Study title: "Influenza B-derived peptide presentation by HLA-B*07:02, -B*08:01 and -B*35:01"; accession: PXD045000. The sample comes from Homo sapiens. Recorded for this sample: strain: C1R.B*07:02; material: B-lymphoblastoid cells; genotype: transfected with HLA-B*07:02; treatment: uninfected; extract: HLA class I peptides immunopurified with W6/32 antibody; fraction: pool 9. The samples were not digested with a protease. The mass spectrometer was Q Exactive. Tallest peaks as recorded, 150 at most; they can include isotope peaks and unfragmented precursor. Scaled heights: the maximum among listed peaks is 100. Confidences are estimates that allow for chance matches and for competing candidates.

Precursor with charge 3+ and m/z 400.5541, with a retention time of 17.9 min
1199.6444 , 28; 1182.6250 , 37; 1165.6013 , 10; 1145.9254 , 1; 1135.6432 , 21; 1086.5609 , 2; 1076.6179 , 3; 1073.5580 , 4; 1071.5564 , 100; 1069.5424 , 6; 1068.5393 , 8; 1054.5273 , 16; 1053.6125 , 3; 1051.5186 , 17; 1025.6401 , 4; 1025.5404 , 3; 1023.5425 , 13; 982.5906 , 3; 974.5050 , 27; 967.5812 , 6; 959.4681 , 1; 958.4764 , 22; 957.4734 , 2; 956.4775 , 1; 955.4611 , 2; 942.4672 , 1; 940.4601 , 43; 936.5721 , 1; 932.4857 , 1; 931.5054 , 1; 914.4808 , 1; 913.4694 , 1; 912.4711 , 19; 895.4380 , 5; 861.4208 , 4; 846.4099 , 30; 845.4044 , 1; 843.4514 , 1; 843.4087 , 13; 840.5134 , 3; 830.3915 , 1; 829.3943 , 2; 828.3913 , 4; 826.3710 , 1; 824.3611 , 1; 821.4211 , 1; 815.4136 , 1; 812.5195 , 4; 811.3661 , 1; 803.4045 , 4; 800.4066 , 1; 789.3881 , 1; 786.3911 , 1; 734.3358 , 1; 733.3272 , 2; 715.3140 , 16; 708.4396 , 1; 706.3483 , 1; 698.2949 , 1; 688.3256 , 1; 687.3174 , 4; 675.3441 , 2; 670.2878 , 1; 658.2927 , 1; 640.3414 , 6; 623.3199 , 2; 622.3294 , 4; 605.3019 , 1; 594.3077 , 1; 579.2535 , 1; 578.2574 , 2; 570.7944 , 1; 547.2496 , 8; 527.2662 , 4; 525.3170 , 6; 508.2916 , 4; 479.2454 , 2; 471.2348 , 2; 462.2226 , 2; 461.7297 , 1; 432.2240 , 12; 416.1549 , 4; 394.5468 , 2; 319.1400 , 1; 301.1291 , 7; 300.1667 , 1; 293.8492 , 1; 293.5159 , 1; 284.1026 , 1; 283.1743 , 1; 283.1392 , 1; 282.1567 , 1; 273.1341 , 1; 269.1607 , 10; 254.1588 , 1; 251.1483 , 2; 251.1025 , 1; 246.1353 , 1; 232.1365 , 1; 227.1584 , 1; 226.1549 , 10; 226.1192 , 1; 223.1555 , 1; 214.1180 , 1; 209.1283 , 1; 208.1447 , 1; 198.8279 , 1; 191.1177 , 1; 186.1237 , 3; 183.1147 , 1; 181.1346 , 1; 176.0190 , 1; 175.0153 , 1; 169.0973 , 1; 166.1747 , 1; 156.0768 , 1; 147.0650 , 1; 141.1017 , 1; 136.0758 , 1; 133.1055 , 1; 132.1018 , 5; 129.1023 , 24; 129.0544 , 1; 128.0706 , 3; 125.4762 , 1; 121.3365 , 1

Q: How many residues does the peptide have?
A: 10 residues in total.

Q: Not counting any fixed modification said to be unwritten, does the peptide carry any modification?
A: No, none.

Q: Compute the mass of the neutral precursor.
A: 1198.640 Da, which is the difference m/z − 1.00728 multiplied by 3.

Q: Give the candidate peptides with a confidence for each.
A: KPKGNKDYHL
How sure: 0.90

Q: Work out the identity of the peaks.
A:
132.10 → y(1)
269.16 → y(2)
432.22 → y(3)
547.25 → y(4)
675.34 → y(5)
789.39 → y(6)
846.41 → y(7)
974.51 → y(8)
1071.56 → y(9)
226.15 → b(2)
525.32 → b(5)
931.51 → b(8)
251.15 → y(2)-H2O
828.39 → y(7)-H2O
957.47 → y(8)-NH3
479.25 → y(8)-NH3++
1054.53 → y(9)-NH3
208.14 → b(2)-H2O
209.13 → b(2)-NH3
508.29 → b(5)-NH3
254.16 → b(5)-H2O++
914.48 → b(8)-NH3
1199.64 → p
186.12 → internal KG
273.13 → internal YH-CO
283.17 → internal PKG
300.17 → internal KGN
301.13 → internal YH
416.15 → internal DYH
640.34 → internal PKGNKD
136.08 → immonium Y
133.11 → y(1) isotope
227.16 → b(2) isotope
829.39 → y(7)-H2O isotope
830.39 → y(7)-H2O 2nd isotope